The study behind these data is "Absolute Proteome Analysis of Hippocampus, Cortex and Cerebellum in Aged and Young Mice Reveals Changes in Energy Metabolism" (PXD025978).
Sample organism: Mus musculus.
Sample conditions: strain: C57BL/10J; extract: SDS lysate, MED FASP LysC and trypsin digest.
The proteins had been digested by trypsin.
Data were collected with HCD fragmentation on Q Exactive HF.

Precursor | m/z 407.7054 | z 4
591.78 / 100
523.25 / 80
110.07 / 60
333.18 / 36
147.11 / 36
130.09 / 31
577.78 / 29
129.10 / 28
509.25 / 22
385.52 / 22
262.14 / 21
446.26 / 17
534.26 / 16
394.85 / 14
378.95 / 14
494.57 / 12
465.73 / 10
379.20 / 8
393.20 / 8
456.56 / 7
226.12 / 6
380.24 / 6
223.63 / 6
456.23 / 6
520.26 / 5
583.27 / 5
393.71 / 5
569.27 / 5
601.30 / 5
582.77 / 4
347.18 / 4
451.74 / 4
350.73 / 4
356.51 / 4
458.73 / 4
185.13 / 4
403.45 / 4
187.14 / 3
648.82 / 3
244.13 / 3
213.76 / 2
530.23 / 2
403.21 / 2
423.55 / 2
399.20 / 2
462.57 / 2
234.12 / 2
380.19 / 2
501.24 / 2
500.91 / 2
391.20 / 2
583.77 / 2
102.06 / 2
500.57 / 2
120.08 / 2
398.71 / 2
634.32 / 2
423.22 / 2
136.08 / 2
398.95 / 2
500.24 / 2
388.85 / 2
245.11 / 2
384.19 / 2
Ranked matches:
- DGRSNVRMEHIADK - firm, 99%
Modifications: none; Chemical formula: C65H110N24O23S; Theoretical neutral mass: 1626.7896 Da; Backbone bonds with an ion: 9 of 13; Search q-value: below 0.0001; From protein: ATP-sensitive inward rectifier potassium channel 10 (Kcnj10, Q9JM63); Protein's organism: Mus musculus; Observed mass: 1626.792 Da
Matched peaks: 147.11 is y1 +K | 262.14 is y2 +D | 333.18 is y3 +A | 446.26 is y4 +I | 223.63 is y4^2 | 378.95 is y13^4 | 530.23 is b5 | 393.20 is b7^2 +VR | 458.73 is b8^2 +M | 523.25 is b9^2 +E | 591.78 is b10^2 +H | 394.85 is b10^3 | 456.23 is b12^3 +IA | 494.57 is b13^3 +D | 129.10 is y1-H2O | 130.09 is y1-NH3 | 244.13 is y2-H2O | 245.11 is y2-NH3 | 582.77 is b10-H2O^2 | 403.45 is parent-NH3^4 | 185.13 is internal IA | 102.06 is imm E | 110.07 is imm H | 379.20 is y13^4 iso1 | 456.56 is b12^3 iso1 | 583.27 is b10-H2O^2 iso1